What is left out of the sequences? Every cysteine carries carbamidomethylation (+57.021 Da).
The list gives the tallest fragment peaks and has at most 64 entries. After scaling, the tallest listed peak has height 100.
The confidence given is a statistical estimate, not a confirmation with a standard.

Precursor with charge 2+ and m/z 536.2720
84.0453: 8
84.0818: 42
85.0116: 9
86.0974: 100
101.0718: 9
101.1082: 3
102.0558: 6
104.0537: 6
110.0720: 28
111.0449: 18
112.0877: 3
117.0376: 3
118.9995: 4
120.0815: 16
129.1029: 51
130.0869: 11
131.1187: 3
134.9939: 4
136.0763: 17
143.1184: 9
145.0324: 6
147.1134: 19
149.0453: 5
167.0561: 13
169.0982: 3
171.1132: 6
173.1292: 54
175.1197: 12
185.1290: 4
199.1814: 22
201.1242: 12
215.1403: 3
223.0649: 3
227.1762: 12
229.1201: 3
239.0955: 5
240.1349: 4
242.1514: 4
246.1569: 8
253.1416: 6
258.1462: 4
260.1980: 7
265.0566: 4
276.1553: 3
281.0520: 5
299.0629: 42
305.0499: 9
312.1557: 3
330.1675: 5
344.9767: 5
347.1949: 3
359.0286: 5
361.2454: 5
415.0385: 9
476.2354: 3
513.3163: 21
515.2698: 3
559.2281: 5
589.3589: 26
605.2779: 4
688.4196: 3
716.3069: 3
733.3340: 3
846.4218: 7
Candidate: KELDYFEK
P(correct): 0.85
Not ruled out: another sequence or form (prob. 0.15)
Modifications: none; Precursor mass error: +1.0 ppm; Explained intensity: 38%; Bonds covered: 3 of 7; Species: Kuenenia stuttgartiensis; Observed mass: 1070.529 Da; Order not shown by the fragments: K1-E2, L3-F6
Annotation: 147.1134 y1, 276.1553 y2, 258.1462 b2, 129.1029 y1-H2O, 130.0869 y1-NH3, 240.1349 b2-H2O, 101.1082 a1, 84.0453 immonium E-H2O, 84.0818 immonium K-NH3, 86.0974 immonium L/I, 102.0558 immonium E, 120.0815 immonium F, 136.0763 immonium Y

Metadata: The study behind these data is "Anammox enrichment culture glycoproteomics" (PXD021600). The study covers Candidatus Kuenenia stuttgartensis and Candidatus Brocadia sapporoensis. The sample: material: enrichment culture biomass. Proteins were subjected to digestion with trypsin. The spectra come from Q Exactive, and fragmentation was by HCD.